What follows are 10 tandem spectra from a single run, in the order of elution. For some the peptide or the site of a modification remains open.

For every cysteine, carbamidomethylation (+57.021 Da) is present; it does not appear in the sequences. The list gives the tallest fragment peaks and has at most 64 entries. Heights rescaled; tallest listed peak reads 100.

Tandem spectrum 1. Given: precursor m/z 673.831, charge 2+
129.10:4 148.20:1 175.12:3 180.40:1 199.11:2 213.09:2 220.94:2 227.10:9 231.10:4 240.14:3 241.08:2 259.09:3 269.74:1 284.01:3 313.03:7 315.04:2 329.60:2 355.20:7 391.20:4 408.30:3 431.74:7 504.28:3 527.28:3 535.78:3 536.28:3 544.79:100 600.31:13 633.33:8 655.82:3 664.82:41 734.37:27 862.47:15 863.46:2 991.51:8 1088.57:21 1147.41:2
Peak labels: 175.12 (y1 +R); 391.20 (y3 +SE); 504.28 (y4 +L); 633.33 (y5 +E); 734.37 (y6 +T); 862.47 (y7 +K); 431.74 (y7 2+); 991.51 (y8 +E); 1088.57 (y9 +P); 544.79 (y9 2+); 259.09 (b2 +EE); 535.78 (y9-H2O 2+); 600.31 (y10-H2O 2+); 241.08 (b2-H2O); 231.10 (a2); 664.82 (precursor-H2O 2+); 199.11 (int. EP-CO); 227.10 (int. EP); 355.20 (int. PEK); 536.28 (y9-H2O 2+ M+1)
Top hit: EEPEKTELSER
Certainty: 0.99
Chemical formula: C55H91N15O24
Backbone bonds with an ion: 8 of 10
Organism: Homo sapiens

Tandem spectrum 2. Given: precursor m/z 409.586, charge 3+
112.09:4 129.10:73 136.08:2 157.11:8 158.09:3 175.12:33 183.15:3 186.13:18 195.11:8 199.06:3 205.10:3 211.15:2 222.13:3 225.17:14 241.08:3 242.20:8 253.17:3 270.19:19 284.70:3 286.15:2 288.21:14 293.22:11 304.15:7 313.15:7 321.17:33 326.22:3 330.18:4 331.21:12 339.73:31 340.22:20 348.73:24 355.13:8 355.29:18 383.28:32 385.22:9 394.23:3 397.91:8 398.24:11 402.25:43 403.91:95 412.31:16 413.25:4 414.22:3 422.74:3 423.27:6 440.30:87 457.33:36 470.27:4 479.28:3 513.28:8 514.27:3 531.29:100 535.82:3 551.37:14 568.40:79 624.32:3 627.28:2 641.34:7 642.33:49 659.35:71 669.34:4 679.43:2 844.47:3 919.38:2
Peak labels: 175.12 (y1 +R); 288.21 (y2 +I); 402.25 (y3 +N); 531.29 (y4 +E); 659.35 (y5 +Q); 330.18 (y5 2+); 394.23 (y6 2+ +K); 844.47 (y7 +G); 422.74 (y7 2+); 479.28 (y8 2+ +L); 535.82 (y9 2+ +I); 270.19 (b2 +RI); 383.28 (b3 +L); 440.30 (b4 +G); 568.40 (b5 +K); 284.70 (b5 2+); 348.73 (b6 2+ +Q); 413.25 (b7 2+ +E); 470.27 (b8 2+ +N); 157.11 (y1-H2O); 158.09 (y1-NH3); 385.22 (y3-NH3); 513.28 (y4-H2O); 641.34 (y5-H2O); 642.33 (y5-NH3); 321.17 (y5-H2O 2+); 414.22 (y7-NH3 2+); 253.17 (b2-NH3); 423.27 (b4-NH3); 551.37 (b5-NH3); 679.43 (b6-NH3); 339.73 (b6-H2O 2+); 340.22 (b6-NH3 2+); 242.20 (a2); 355.29 (a3); 412.31 (a4); 403.91 (precursor-NH3 3+); 186.13 (int. GK); 112.09 (imm R-NH3)
Top hit: RILGKQENIR
Certainty: 0.99
Chemical formula: C52H95N19O15
Backbone bonds with an ion: 9 of 9
Organism: Homo sapiens

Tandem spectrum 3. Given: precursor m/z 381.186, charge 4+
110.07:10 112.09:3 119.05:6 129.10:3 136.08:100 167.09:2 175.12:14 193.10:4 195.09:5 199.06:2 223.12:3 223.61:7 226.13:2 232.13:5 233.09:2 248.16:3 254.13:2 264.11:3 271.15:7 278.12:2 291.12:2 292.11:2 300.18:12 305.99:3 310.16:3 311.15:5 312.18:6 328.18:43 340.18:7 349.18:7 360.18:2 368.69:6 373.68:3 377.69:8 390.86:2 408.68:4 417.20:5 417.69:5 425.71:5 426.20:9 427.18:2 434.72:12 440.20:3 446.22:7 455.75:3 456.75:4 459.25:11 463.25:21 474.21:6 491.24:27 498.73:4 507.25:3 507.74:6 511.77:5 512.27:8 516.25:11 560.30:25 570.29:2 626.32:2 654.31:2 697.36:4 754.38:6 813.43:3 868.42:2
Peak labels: 175.12 (y1 +R); 312.18 (y2 +H); 459.25 (y3 +F); 560.30 (y4 +T); 697.36 (y5 +H); 349.18 (y5 2+); 754.38 (y6 +G); 377.69 (y6 2+); 868.42 (y7 +N); 434.72 (y7 2+); 516.25 (y8 2+ +Y); 271.15 (b2 +RN); 328.18 (b3 +G); 491.24 (b4 +Y); 654.31 (b5 +Y); 340.18 (y5-H2O 2+); 368.69 (y6-H2O 2+); 425.71 (y7-H2O 2+); 426.20 (y7-NH3 2+); 507.25 (y8-H2O 2+); 507.74 (y8-NH3 2+); 254.13 (b2-NH3); 310.16 (b3-H2O); 311.15 (b3-NH3); 474.21 (b4-NH3); 300.18 (a3); 463.25 (a4); 167.09 (int. GH-CO); 195.09 (int. GH); 278.12 (int. YN); 110.07 (imm H); 112.09 (imm R-NH3); 136.08 (imm Y)
Top hit: RNGYYNGHTFHR
Certainty: 0.99
Chemical formula: C67H92N24O18
Backbone bonds with an ion: 10 of 11
Organism: Homo sapiens

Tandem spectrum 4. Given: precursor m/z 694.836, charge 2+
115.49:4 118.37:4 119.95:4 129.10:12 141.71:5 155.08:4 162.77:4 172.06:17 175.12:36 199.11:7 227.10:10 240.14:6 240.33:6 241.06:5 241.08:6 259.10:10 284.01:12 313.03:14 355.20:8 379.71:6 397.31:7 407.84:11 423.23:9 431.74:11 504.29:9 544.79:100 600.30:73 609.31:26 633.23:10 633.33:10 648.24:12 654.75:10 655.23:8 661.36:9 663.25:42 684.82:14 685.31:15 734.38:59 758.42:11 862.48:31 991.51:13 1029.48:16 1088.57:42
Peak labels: 175.12 (y1 +R); 504.29 (y4 +LSE); 633.33 (y5 +E); 734.38 (y6 +T); 862.48 (y7 +K); 431.74 (y7 2+); 991.51 (y8 +E); 1088.57 (y9 +P); 544.79 (y9 2+); 609.31 (y10 2+ +E); 172.06 (b1 +(ac)-E); 423.23 (y7-NH3 2+); 600.30 (y10-H2O 2+); 199.11 (int. EP-CO); 227.10 (int. EP); 355.20 (int. PEK)
Top hit: (ac)-EEPEKTELSER
Certainty: 0.99
Chemical formula: C57H93N15O25
Backbone bonds with an ion: 8 of 10
Organism: Homo sapiens

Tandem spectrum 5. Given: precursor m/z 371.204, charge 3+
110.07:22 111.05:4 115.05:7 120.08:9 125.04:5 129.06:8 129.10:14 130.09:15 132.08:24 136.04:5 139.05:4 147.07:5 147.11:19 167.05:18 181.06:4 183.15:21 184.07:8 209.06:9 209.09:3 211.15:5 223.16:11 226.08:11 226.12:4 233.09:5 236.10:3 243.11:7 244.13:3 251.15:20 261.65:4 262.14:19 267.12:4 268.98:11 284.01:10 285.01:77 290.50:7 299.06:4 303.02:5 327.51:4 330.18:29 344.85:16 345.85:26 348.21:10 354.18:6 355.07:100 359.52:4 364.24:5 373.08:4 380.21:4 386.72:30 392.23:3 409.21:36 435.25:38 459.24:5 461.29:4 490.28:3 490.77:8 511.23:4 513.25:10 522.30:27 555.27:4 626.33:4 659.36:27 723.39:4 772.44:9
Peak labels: 147.11 (y1 +K); 262.14 (y2 +D); 409.21 (y3 +F); 522.30 (y4 +I); 261.65 (y4 2+); 659.36 (y5 +H); 330.18 (y5 2+); 772.44 (y6 +L); 386.72 (y6 2+); 435.25 (y7 2+ +P); 290.50 (y7 3+); 243.11 (b2 +NQ); 129.10 (y1-H2O); 130.09 (y1-NH3); 244.13 (y2-H2O); 490.28 (y8-H2O 2+); 490.77 (y8-NH3 2+); 226.08 (b2-NH3); 348.21 (int. PLH); 364.24 (int. LHI); 461.29 (int. PLHI); 513.25 (int. HIFD); 723.39 (int. PLHIFD); 110.07 (imm H); 120.08 (imm F)
Top hit: NQPLHIFDK
Certainty: 0.99
Chemical formula: C51H78N14O14
Backbone bonds with an ion: 7 of 8
Organism: Homo sapiens

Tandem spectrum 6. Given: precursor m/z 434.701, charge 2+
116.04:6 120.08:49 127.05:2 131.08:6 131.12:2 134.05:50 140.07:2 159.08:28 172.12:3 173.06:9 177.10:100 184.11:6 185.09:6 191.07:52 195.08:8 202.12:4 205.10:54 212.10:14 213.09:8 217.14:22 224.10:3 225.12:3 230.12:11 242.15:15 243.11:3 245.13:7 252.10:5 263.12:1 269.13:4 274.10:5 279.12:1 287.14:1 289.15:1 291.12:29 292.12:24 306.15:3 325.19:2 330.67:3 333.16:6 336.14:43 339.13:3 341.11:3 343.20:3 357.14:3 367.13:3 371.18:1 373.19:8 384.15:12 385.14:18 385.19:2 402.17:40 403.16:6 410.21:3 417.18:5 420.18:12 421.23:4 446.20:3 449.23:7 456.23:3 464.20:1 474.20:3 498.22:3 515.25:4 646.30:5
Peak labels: 134.05 (y1 +D); 191.07 (y2 +G); 292.12 (y3 +T); 420.18 (y4 +Q); 205.10 (b2 +GF); 336.14 (b3 +M); 449.23 (b4 +I); 116.04 (y1-H2O); 173.06 (y2-H2O); 274.10 (y3-H2O); 402.17 (y4-H2O); 515.25 (y5-H2O); 646.30 (y6-H2O); 177.10 (a2); 421.23 (a4); 131.08 (int. TG-CO); 159.08 (int. TG); 202.12 (int. QT-CO); 212.10 (int. QT-H2O); 217.14 (int. MI-CO); 230.12 (int. QT); 242.15 (int. IQ); 245.13 (int. MI); 269.13 (int. QTG-H2O); 279.12 (int. FM); 287.14 (int. QTG); 325.19 (int. IQT-H2O); 343.20 (int. IQT); 373.19 (int. MIQ); 120.08 (imm F)
Top hit: GFMIQTGD
Certainty: 0.99
Chemical formula: C37H57N9O13S
Backbone bonds with an ion: 6 of 7
Organism: Homo sapiens

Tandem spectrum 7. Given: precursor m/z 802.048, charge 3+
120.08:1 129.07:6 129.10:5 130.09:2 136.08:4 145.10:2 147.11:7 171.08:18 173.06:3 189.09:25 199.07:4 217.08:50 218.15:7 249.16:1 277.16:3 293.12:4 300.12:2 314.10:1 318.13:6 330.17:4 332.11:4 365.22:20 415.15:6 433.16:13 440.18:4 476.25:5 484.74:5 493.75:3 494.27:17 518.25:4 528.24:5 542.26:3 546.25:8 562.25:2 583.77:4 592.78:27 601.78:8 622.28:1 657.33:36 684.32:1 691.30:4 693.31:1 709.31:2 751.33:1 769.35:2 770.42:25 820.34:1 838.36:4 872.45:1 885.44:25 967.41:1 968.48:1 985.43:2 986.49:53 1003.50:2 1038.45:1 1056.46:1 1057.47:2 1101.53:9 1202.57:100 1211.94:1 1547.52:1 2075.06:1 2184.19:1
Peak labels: 147.11 (y1 +K); 218.15 (y2 +A); 365.22 (y3 +F); 494.27 (y4 +E); 657.33 (y5 +Y); 770.42 (y6 +L); 885.44 (y7 +D); 986.49 (y8 +T); 493.75 (y8 2+); 1101.53 (y9 +D); 1202.57 (y10 +T); 601.78 (y10 2+); 129.10 (y1-H2O); 130.09 (y1-NH3); 476.25 (y4-H2O); 968.48 (y8-H2O); 484.74 (y8-H2O 2+); 542.26 (y9-H2O 2+); 592.78 (y10-H2O 2+); 189.09 (int. TD-CO); 199.07 (int. TD-H2O); 217.08 (int. TD); 249.16 (int. LY-CO); 277.16 (int. LY); 293.12 (int. EY); 300.12 (int. TDT-H2O); 314.10 (int. DTD-H2O); 318.13 (int. TDT); 330.17 (int. TDL); 332.11 (int. DTD); 433.16 (int. TDTD); 440.18 (int. YEF); 120.08 (imm F); 136.08 (imm Y)
Top hit: (carb)-PKNVNWEYKTDTDLYEFAK
Certainty: 0.85
Chemical formula: C110H158N26O35
Backbone bonds with an ion: 10 of 18
Organism: Homo sapiens

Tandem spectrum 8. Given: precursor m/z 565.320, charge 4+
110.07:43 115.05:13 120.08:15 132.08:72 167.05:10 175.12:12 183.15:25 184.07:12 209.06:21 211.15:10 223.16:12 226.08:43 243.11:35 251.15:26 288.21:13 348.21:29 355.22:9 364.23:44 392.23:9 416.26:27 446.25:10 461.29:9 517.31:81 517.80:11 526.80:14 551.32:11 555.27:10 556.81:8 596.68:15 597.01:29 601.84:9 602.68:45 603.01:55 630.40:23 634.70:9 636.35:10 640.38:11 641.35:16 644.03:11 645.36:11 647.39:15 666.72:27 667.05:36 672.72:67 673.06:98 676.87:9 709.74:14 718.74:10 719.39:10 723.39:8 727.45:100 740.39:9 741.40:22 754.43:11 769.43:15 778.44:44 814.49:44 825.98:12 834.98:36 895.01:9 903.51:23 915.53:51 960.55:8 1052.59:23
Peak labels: 175.12 (y1 +R); 288.21 (y2 +I); 416.26 (y3 +Q); 517.31 (y4 +T); 630.40 (y5 +L); 727.45 (y6 +P); 364.23 (y6 2+); 814.49 (y7 +S); 915.53 (y8 +T); 1052.59 (y9 +H); 526.80 (y9 2+); 647.39 (y11 2+ +KL); 778.44 (y13 2+ +FD); 834.98 (y14 2+ +I); 903.51 (y15 2+ +H); 602.68 (y15 3+); 640.38 (y16 3+ +L); 672.72 (y17 3+ +P); 243.11 (b2 +NQ); 355.22 (y6-H2O 2+); 517.80 (y9-H2O 2+); 769.43 (y13-H2O 2+); 825.98 (y14-H2O 2+); 226.08 (b2-NH3); 183.15 (int. PL-CO); 211.15 (int. PL); 223.16 (int. LH-CO); 251.15 (int. LH); 348.21 (int. PLH); 461.29 (int. PLHI); 723.39 (int. PLHIFD); 110.07 (imm H); 120.08 (imm F); 603.01 (y15 3+ M+1); 673.06 (y17 3+ M+1)
Top hit: NQPLHIFDKLHTSPLTQIR
Certainty: 0.99
Chemical formula: C102H164N30O28
Backbone bonds with an ion: 15 of 18
Organism: Homo sapiens

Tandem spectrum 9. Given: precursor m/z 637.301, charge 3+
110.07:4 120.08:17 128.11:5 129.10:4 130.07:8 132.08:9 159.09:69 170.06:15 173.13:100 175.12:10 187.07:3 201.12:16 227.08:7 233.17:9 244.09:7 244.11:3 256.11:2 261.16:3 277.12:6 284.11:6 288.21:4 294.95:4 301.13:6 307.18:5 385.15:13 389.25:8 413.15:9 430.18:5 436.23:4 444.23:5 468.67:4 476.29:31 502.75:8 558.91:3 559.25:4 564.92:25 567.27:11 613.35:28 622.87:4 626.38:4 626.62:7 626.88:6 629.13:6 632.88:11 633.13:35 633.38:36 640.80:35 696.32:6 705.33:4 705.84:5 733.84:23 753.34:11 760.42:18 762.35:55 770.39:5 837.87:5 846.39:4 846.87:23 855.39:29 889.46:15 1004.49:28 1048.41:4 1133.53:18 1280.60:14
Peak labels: 175.12 (y1 +R); 288.21 (y2 +L); 389.25 (y3 +T); 476.29 (y4 +S); 613.35 (y5 +H); 307.18 (y5 2+); 760.42 (y6 +F); 889.46 (y7 +E); 1004.49 (y8 +D); 502.75 (y8 2+); 1133.53 (y9 +E); 567.27 (y9 2+); 1280.60 (y10 +F); 640.80 (y10 2+); 705.33 (y11 2+ +E); 733.84 (y12 2+ +G); 762.35 (y13 2+ +G); 855.39 (y14 2+ +W); 201.12 (b2 +SI); 444.23 (b4 +WG); 436.23 (y7-H2O 2+); 696.32 (y11-H2O 2+); 753.34 (y13-H2O 2+); 846.39 (y14-H2O 2+); 846.87 (y14-NH3 2+); 173.13 (a2); 187.07 (int. GE); 277.12 (int. EF); 301.13 (int. WGG); 430.18 (int. WGGE); 110.07 (imm H); 120.08 (imm F); 159.09 (imm W); 705.84 (y11 2+ M+1)
Top hit: SIWGGEFEDEFHSTLR
Certainty: 0.99
Chemical formula: C86H120N22O28
Backbone bonds with an ion: 14 of 15
Organism: Homo sapiens

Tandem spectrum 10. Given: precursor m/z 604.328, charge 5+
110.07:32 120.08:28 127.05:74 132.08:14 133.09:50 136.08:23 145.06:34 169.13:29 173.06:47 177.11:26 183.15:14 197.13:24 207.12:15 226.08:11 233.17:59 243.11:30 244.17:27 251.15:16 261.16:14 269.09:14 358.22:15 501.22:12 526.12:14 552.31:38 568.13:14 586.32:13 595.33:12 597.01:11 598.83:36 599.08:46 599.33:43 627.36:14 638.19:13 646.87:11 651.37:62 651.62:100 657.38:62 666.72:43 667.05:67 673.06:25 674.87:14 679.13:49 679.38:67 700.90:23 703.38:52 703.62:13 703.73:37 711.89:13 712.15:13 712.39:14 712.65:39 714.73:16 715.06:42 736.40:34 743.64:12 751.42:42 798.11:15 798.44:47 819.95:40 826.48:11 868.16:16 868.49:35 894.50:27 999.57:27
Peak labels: 552.31 (y9 2+); 657.38 (y11 2+ +PL); 700.90 (y12 2+ +S); 751.42 (y13 2+ +T); 819.95 (y14 2+ +H); 627.36 (y16 3+ +KL); 714.73 (y18 3+ +FD); 798.11 (y20 3+ +HI); 868.16 (y22 3+ +PL); 173.06 (b2 +GD); 145.06 (a2); 110.07 (imm H); 120.08 (imm F); 136.08 (imm Y); 868.49 (y22 3+ M+1)
Top hit: GDN(deam)QPLHIFDKLHTSPLTQIRLNPVY
Certainty: 0.50
Competing matches: GDNQ(deam)PLHIFDKLHTSPLTQIRLNPVY (0.35)
Organism: Homo sapiens

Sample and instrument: The analysed material came from Homo sapiens. How were the ions fragmented? By HCD.